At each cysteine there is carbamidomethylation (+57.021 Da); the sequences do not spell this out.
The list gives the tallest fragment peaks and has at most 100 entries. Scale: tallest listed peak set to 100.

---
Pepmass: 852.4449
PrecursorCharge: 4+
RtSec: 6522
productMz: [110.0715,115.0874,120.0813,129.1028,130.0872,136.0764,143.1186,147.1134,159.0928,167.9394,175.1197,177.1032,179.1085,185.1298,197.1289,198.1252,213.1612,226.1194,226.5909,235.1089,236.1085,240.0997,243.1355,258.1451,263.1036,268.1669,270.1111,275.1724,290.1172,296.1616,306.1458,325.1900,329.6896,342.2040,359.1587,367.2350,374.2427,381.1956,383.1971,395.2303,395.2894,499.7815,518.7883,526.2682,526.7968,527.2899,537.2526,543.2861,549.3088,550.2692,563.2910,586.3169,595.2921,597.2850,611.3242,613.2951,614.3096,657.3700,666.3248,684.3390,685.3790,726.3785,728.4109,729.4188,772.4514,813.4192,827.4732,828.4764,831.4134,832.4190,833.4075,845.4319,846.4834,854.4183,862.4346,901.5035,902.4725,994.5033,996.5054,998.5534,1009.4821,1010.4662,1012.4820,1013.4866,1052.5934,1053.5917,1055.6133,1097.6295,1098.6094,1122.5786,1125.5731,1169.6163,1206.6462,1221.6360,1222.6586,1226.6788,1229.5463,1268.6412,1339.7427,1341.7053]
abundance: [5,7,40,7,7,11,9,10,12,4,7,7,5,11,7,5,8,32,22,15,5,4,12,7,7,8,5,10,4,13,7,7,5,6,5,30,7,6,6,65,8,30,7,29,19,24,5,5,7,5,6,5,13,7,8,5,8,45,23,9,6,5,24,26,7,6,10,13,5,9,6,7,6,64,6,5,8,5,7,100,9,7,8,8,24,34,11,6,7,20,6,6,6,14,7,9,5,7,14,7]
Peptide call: [-17.0265]-QLAVMSAFLGPDQAATEQLLATDPQVAPWVQK [highly likely, 90%]
Modifications: cyclisation to pyroglutamate on the N-terminus
Chemical formula: C154H240N38O47S
Matched intensity: 38%
Bond coverage: 14 of 31
Precursor neutral mass: 3405.750 Da
Order not fixed by the main ion series: Q1-A3, L9-A21, T22-D23, P24-Q25, P28-W29
Assignments: b4 395.2303 | y5 657.3700 | F immonium 120.0813 | a4 367.2350 | b5 526.2682 | y6 728.4109 | y9 1052.5934 | b7-H2O 666.3248 | y9++ 526.7968 | b6-H2O 595.2921 | b3 296.1616 | W immonium 159.0928 | y2 275.1724 | y7 827.4732 | y1 147.1134 | b7 684.3390 | a3 268.1669 | y2-NH3 258.1451 | y3 374.2427 | a2 197.1289 | y11 1268.6412 | PQV internal 325.1900 | y1-H2O 129.1028 | y1-NH3 130.0872 | SAF internal 306.1458 | b6 613.2951 | GPD internal 270.1111 | TEQ internal 359.1587 | b8 831.4134 | y4-NH3 543.2861 | y3-NH3++ 179.1085 | MSA internal 290.1172

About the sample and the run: The sample was sourced from Arabidopsis thaliana. The sample: strain: Col-0; genotype: wild type; treatment: 15N metabolic labelling. Proteolysis was carried out with trypsin. Tandem mass spectra were obtained on Orbitrap Exploris 240 by means of HCD fragmentation.